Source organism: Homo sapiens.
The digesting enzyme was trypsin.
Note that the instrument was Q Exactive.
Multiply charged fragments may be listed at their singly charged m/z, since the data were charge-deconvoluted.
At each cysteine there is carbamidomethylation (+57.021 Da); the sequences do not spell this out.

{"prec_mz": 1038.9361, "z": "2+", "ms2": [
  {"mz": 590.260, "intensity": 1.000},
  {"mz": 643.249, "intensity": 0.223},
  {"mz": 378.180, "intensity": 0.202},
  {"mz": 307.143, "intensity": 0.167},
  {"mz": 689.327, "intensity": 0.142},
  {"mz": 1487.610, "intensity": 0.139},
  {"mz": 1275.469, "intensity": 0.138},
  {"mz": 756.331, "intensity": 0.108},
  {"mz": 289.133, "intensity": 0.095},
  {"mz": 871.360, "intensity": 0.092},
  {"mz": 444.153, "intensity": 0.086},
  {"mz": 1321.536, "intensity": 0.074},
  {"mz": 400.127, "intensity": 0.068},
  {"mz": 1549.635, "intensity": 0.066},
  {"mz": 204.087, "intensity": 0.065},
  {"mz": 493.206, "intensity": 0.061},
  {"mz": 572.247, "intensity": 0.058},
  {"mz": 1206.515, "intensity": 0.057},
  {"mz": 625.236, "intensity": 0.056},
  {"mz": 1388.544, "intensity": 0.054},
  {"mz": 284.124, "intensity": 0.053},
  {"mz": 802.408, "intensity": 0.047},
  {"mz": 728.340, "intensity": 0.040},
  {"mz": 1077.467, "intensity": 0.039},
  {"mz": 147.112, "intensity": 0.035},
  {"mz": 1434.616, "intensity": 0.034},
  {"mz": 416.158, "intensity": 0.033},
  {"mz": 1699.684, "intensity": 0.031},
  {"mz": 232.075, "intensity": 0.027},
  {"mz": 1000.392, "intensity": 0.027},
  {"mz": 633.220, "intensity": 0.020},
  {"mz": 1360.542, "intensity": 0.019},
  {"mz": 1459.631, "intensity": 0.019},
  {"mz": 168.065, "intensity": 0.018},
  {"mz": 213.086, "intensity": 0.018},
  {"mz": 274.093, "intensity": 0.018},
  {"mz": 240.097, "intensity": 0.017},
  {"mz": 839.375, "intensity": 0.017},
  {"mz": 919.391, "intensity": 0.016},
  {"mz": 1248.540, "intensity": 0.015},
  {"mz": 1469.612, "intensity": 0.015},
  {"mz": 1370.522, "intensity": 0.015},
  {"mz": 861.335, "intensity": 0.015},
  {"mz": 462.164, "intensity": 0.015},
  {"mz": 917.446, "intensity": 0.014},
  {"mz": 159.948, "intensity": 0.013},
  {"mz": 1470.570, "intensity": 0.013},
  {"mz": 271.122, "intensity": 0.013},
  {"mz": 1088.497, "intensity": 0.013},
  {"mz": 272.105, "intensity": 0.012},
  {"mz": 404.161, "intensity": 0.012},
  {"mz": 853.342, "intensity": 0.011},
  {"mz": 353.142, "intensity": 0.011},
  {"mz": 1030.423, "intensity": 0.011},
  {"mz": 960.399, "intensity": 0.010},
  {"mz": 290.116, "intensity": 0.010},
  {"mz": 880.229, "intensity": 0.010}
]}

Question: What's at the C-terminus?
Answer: Lysine, i.e. K.

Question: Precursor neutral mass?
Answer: 2075.858 Da, from (m/z − 1.00728) × 2.

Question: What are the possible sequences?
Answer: (-17.03)-QQCKDIDECDIVPDACK
P(correct): 99%
Alternative assignments: none

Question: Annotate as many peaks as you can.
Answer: 147.112: y1, 213.086: int. PD, 232.075: int. AC, 240.097: b2, 284.124: int. PDA, 289.133: y2-H2O, 290.116: y2-NH3, 307.143: y2, 378.180: y3, 400.127: b3, 404.161: int. CKD, 444.153: int. PDAC, 493.206: y4, 572.247: y5-H2O, 590.260: y5, 625.236: b5-H2O, 643.249: b5, 689.327: y6, 728.340: a6, 756.331: b6, 802.408: y7, 839.375: y14++, 853.342: b7-H2O, 871.360: b7, 917.446: y8, 919.391: y15++, 1000.392: b8, 1030.423: precursor-NH3++, 1077.467: y9, 1206.515: y10, 1275.469: b10, 1321.536: y11, 1360.542: a11, 1370.522: b11-H2O, 1388.544: b11, 1434.616: y12, 1469.612: b12-H2O, 1470.570: b12-NH3, 1487.610: b12, 1549.635: y13, 1699.684: b14